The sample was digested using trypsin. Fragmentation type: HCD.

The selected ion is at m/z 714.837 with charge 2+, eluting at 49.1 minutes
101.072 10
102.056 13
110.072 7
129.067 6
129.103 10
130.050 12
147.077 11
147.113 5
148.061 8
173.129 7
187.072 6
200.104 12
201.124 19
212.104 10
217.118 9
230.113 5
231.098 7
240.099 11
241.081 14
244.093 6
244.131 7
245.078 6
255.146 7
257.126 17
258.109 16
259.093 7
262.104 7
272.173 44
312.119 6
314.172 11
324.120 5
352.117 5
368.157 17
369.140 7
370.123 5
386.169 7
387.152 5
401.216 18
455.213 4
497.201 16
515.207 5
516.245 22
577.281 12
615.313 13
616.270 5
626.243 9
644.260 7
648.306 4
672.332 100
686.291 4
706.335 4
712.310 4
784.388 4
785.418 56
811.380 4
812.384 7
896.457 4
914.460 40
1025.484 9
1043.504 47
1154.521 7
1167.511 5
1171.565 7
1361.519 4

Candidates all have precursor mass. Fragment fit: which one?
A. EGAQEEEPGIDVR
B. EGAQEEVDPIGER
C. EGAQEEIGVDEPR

The peptide is EGAQEEIGVDEPR (C). The number of matched b and y ions is 9 for A, 9 for B and 14 for C.

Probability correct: 0.99
Ion assignments:
101.072,immonium Q
102.056,a1
129.067,int(GA)
187.072,b2
200.104,int(AQ)
230.113,a3
231.098,int(EE-28)
240.099,b3-18
241.081,int(EE-18)
245.078,int(DE)
255.146,y2-17
257.126,int(GAQ)
258.109,b3
259.093,int(EE)
272.173,y2
368.157,b4-18
369.140,b4-17
386.169,b4
387.152,int(QEE)
401.216,y3
497.201,b5-18
515.207,b5
516.245,y4
577.281,y10-18^2+
615.313,y5
626.243,b6-18
644.260,b6
672.332,y6
785.418,y7
896.457,y8-18
914.460,y8
1025.484,y9-18
1043.504,y9
1171.565,y10